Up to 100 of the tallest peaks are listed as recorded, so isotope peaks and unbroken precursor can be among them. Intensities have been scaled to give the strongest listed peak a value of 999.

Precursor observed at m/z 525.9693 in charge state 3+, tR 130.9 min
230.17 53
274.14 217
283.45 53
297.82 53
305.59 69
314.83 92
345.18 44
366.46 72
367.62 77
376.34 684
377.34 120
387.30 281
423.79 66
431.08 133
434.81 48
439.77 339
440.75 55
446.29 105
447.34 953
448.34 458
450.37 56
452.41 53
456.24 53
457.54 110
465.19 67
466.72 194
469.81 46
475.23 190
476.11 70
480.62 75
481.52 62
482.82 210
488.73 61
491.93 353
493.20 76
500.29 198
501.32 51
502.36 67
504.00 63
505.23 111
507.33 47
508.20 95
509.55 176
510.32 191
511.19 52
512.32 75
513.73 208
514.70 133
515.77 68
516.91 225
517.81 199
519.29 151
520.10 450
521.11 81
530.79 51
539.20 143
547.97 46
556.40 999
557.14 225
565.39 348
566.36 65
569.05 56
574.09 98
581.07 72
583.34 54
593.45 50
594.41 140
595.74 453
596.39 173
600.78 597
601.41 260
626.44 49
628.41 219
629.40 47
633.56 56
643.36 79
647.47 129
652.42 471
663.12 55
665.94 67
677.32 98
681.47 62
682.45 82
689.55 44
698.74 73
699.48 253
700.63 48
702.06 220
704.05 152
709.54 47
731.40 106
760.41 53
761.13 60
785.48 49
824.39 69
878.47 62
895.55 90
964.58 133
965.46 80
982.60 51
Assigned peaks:
y1 376.34
y1 isotope 377.34
y2 447.34
y6²⁺ 450.37
b7-H2O²⁺ 482.82
b7²⁺ 491.93
p-H2O³⁺ 520.10
b8-H2O²⁺ 556.40
b8²⁺ 565.39
y3 594.41
b9²⁺ 600.78
b4 677.32
y4 681.47
b5 824.39
b6 895.55
b7 982.60
Top candidate: (tmt)-VQGYFASFAK(tmt) [99%]
Modified residues: a TMT 6/10/11-plex tag on the N-terminus and a TMT 6/10/11-plex tag on K10; Precursor error: -0.1 ppm; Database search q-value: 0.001; From protein: E3 ubiquitin-protein ligase RNF213 (RNF213, Q63HN8); Stretches of unproven order: V1-Y4

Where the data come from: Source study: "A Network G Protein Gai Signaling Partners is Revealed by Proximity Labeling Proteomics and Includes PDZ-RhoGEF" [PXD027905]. This sample is of Homo sapiens origin. Cleavage enzyme: trypsin. Run on Orbitrap Fusion, fragmented with CID. Fragment m/z values are accurate only to about 0.5.